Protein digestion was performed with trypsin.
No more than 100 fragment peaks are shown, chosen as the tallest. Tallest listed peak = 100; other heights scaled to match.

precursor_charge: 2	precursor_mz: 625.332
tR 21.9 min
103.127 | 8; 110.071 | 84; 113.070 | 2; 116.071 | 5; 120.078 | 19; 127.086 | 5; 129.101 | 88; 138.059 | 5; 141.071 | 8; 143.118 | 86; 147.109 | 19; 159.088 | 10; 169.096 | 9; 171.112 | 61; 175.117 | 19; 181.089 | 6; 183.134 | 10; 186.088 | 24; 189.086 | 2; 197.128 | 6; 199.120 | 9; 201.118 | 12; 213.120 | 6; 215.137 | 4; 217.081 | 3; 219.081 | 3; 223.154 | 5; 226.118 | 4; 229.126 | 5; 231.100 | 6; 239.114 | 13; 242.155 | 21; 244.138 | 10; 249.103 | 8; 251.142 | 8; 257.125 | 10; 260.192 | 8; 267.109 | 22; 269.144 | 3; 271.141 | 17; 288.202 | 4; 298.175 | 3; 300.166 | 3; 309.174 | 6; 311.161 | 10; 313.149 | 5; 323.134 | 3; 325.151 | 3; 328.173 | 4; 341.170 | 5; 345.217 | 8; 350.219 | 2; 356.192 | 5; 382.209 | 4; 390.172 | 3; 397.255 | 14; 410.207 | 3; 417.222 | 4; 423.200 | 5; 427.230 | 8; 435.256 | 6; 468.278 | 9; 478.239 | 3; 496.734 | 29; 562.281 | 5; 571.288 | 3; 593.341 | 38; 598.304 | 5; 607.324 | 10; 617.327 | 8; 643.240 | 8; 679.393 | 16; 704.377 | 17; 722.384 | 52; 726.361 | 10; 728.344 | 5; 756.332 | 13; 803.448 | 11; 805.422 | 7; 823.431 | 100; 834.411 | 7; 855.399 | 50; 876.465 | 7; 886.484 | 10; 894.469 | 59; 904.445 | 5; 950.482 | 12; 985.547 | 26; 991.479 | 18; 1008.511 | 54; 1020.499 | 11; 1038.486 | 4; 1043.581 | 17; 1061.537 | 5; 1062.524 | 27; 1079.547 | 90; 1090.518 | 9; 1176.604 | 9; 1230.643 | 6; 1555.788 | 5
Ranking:
1. AVANATEASFIR (confidence 0.99)
Elemental formula: C54H88N16O18
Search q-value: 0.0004
Observed mass: 1248.649 Da
Stretches of unproven order: A1-V2, A8-F10
Ions assigned:
y7+: 823.431
y10+: 1079.547
a2+: 143.118
b2+: 171.112
y8+: 894.469
y9+: 1008.511
y6+: 722.384
y5+: 593.341
y10-NH3+: 1062.524
int(AN): 186.088
y1+: 175.117
y9-NH3+: 991.479
y6-H2O+: 704.377
int(ANA): 257.125
b5+: 427.230
y8-H2O+: 876.465
y7-H2O+: 805.422
int(TE): 231.100
b4+: 356.192
y10-H2O+: 1061.537
y2+: 288.202
b5-NH3+: 410.207
Looks chimeric with: HEGGFDLVHIK (2+, m/z 626.33): b2+ 267.109, y3+ 397.255, b7+ 756.332, b8+ 855.399, y9+ 985.547